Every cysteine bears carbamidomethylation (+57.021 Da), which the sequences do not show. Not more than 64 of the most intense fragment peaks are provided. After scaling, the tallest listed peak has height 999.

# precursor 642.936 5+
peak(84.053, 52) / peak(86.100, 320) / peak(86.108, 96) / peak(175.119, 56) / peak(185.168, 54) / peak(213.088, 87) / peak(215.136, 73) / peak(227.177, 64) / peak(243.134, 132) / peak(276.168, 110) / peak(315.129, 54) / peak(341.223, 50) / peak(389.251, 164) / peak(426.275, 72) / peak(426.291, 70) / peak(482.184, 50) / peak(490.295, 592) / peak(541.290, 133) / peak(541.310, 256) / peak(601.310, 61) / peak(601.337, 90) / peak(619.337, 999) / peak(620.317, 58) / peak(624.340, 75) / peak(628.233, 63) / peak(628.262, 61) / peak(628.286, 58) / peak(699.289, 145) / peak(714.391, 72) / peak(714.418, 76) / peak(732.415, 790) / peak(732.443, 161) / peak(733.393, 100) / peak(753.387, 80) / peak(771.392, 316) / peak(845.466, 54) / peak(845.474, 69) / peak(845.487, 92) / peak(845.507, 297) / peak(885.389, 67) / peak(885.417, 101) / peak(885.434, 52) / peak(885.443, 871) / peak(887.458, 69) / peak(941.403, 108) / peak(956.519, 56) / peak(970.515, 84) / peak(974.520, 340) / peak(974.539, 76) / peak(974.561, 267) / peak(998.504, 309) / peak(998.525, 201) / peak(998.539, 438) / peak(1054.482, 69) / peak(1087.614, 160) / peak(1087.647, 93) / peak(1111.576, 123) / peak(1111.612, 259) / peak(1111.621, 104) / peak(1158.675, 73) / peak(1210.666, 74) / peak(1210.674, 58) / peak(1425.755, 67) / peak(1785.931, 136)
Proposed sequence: RLGVDTENLLVSQPDTGEQALEILETITR, probability 99%
Modified residues: none | Formula: C137H232N38O50 | Monoisotopic mass: 3209.6780 Da | Explained intensity: 61% | Backbone bonds with an ion: 18 of 28 | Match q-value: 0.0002 | Source protein: Protein RecA (recA, P42445) | Species: Helicobacter pylori | Observed mass: 3209.644 Da | Residues the ladder does not order: R1-V4, T6-E7, S12-Q13, P14-Q19
Labelled peaks: 175.119 [y1] | 213.088 [int. PD] | 227.177 [int. LL] | 243.134 [int. LE] | 276.168 [y2] | 315.129 [int. GEQ] | 389.251 [y3] | 426.275 [b4] | 490.295 [y4] | 541.310 [b5] | 601.337 [y5-H2O] | 619.337 [y5] | 624.340 [b6-H2O] | 628.262 [int. PDTGEQ] | 714.418 [y6-H2O] | 732.415 [y6] | 753.387 [b7-H2O] | 771.392 [b7] | 845.507 [y7] | 885.443 [b8] | 974.561 [y8] | 998.525 [b9] | 1087.647 [y9] | 1111.612 [b10] | 1158.675 [y10] | 1210.674 [b11] | 1425.755 [b13] | 1785.931 [y16]

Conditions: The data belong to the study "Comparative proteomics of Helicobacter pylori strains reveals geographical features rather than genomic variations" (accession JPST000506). Sample conditions: organism: Helicobacter pylori. Digestion enzyme: trypsin.